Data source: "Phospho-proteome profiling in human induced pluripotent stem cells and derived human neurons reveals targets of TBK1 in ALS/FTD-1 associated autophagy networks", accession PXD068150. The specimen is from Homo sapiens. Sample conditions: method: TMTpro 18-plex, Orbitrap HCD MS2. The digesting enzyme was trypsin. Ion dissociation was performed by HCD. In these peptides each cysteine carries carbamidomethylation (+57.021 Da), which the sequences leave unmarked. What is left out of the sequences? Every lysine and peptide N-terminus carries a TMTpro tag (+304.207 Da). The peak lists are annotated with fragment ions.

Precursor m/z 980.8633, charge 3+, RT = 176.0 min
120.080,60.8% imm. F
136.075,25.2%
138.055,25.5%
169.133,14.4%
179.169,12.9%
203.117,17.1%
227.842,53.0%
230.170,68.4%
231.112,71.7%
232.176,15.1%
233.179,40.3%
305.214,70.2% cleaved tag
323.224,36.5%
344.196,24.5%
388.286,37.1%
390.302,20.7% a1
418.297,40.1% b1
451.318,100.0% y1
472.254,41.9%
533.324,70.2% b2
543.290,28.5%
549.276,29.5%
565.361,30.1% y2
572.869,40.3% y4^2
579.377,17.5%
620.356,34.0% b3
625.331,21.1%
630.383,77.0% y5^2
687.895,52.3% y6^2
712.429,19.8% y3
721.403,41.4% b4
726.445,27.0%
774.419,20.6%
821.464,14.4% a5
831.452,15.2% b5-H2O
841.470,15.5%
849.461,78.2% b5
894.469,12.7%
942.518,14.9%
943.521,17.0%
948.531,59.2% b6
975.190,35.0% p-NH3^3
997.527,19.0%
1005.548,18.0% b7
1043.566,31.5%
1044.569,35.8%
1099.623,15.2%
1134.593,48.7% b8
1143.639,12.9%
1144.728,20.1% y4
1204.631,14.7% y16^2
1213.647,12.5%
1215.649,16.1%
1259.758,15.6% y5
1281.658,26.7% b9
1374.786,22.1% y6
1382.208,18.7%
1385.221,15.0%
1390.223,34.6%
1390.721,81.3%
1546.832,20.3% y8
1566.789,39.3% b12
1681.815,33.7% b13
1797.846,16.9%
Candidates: {"LDSTQVGEFLGDN(+0.98)DKFNK": "99%"}
Mass error: -0.6 ppm
Explained intensity: 53%
Backbone bonds with an ion: 16 of 17
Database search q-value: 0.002
Protein: Brefeldin A-inhibited guanine nucleotide-exchange protein 1 (ARFGEF1, Q9Y6D6)
Position in protein: 743-760
Taxon: Homo sapiens